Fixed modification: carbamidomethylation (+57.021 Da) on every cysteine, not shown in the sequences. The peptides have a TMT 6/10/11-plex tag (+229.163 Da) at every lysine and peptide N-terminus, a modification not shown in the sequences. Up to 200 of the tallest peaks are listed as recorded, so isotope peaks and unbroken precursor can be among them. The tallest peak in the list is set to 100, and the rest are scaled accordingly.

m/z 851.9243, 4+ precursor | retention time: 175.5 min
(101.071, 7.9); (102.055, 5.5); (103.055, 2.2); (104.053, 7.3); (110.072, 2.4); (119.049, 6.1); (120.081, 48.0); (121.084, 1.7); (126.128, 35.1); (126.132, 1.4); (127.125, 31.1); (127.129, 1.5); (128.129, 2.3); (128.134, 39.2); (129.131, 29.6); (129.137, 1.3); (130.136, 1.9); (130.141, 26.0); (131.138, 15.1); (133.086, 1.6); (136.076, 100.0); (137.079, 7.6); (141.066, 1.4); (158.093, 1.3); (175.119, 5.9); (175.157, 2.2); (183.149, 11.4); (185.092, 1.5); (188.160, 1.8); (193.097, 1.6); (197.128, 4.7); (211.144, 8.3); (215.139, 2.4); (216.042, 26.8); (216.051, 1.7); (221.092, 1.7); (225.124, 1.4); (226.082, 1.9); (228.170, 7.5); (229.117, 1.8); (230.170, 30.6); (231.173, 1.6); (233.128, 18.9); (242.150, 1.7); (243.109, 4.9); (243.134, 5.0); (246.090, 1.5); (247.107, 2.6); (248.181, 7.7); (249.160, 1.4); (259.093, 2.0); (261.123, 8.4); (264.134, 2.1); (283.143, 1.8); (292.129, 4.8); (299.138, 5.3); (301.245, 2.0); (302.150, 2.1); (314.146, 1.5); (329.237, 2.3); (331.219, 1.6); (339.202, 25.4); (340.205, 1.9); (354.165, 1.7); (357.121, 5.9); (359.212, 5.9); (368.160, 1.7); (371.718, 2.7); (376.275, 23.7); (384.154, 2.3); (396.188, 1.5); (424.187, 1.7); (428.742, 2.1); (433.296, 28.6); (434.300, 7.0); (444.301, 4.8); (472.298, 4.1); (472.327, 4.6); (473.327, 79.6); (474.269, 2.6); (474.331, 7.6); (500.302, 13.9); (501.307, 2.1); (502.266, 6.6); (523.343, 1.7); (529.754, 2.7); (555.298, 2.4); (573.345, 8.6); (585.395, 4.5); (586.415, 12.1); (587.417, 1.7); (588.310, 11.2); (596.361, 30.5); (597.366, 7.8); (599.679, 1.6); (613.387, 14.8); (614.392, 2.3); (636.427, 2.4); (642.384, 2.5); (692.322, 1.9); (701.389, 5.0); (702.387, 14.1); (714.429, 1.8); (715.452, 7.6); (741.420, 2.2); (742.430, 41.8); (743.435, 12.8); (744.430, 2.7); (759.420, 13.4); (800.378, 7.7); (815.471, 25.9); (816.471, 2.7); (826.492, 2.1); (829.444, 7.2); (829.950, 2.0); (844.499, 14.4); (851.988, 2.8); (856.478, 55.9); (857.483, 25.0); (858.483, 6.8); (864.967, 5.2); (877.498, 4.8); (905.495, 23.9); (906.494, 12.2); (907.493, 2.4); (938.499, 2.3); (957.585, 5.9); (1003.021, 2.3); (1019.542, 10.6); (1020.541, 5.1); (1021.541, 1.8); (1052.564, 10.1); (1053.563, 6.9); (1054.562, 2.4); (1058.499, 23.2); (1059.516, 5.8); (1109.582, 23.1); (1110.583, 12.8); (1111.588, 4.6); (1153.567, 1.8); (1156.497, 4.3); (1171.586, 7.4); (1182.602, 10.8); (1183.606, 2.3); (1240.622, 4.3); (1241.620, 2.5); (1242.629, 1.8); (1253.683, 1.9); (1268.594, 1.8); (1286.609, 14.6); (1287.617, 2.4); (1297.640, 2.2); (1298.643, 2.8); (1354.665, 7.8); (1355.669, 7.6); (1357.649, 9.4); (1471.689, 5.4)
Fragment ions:
y1+ +K	376.275
y2+ +G	433.296
y3+ +Y	596.361
y4+ +Y	759.420
y5+ +P	856.478
y5++	428.742
y6+ +Y	1019.542
y7+ +Y	1182.602
b1+ +V	329.237
b3+ +GN	500.302
b4+ +I	613.387
b5+ +E	742.430
b6+ +Y	905.495
b7+ +F	1052.564
b8+ +G	1109.582
b9+ +M	1240.622
b10+ +G	1297.640
b11+ +G	1354.665
a1+	301.245
a4+	585.395
a6+	877.498
internal PL-CO	183.149
internal GY-CO	193.097
internal PL	211.144
internal IE-CO	215.139
internal GY	221.092
internal IE-H2O	225.124
internal YP-CO	233.128
internal LQ	242.150
internal IE	243.134
internal GMG	246.090
internal YP	261.123
internal QY-CO	264.134
internal QY	292.129
internal GFP	302.150
internal PLQ	339.202
internal YFG	368.160
internal GYY	384.154
internal YYP	424.187
internal PLQY	502.266
immonium Q	101.071
immonium E	102.055
immonium M	104.053
immonium F	120.081
immonium Y	136.076
whole tag	230.170
reporter ion	126.128
reporter ion	126.132
reporter ion	127.125
reporter ion	127.129
reporter ion	128.129
reporter ion	128.134
reporter ion	129.131
reporter ion	129.137
reporter ion	130.136
reporter ion	130.141
reporter ion	131.138
immonium F isotope	121.084
immonium Y isotope	137.079
whole tag isotope	231.173
internal PLQ isotope	340.205
y2+ isotope	434.300
b3+ isotope	501.307
y3+ isotope	597.366
b4+ isotope	614.392
b5+ isotope	743.435
y5+ isotope	857.483
y5+ 2nd isotope	858.483
b6+ isotope	906.494
b6+ 2nd isotope	907.493
y6+ isotope	1020.541
y6+ 2nd isotope	1021.541
b7+ isotope	1053.563
b7+ 2nd isotope	1054.562
b8+ isotope	1110.583
b8+ 2nd isotope	1111.588
y7+ isotope	1183.606
b9+ isotope	1241.620
b9+ 2nd isotope	1242.629
b10+ isotope	1298.643
b11+ isotope	1355.669
Putative peptide: VGNIEYFGMGGYYGFPLQYYPYYGK (0.99)
Modifications: only the fixed ones
Formula: C161[13C]8H228N30[15N]2O41S
Precursor mass error: +0.3 ppm
Intensity explained: 68%
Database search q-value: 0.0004
Source protein: Sodium/potassium-transporting ATPase subunit beta-1 (Atp1b1, P14094)
Species: Mus musculus
Precursor neutral mass: 3403.668 Da

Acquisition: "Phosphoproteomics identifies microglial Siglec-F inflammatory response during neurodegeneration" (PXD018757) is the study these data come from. Source organism: Mus musculus. Experimental condition: method: TMT labelled, phosphopeptide enrichment, LC-MS/MS; extract: phosphotyrosine enrichment. Digested with trypsin. The peptide ions were fragmented by HCD.